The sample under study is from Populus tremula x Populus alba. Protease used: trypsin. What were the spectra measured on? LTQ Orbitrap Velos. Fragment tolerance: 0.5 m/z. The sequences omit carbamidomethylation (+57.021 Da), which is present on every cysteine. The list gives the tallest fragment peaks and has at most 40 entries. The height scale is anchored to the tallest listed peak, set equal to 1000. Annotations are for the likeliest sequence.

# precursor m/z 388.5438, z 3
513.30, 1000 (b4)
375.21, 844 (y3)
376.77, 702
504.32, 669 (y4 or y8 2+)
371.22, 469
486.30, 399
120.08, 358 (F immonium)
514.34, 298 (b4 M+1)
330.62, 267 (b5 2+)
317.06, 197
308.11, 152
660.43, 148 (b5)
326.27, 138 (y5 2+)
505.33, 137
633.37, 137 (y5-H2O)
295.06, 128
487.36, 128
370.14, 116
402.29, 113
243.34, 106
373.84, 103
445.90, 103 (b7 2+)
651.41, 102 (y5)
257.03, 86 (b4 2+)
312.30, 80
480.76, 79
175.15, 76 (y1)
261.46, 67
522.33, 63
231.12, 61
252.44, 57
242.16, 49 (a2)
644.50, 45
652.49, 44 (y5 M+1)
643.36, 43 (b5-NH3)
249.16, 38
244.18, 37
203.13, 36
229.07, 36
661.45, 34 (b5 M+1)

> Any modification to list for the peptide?
Nope.

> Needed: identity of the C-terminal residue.
It is arginine (R).

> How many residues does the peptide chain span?
The peptide has 9 residues.

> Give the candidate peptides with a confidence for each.
1. RLDQFETVR | 0.99

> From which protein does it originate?
Flavonoid 3'-monooxygenase-like (POPTR_003G066800, A9PIE5, Populus trichocarpa), residues 139 to 147; the same sequence is also encoded elsewhere (other genes: 5).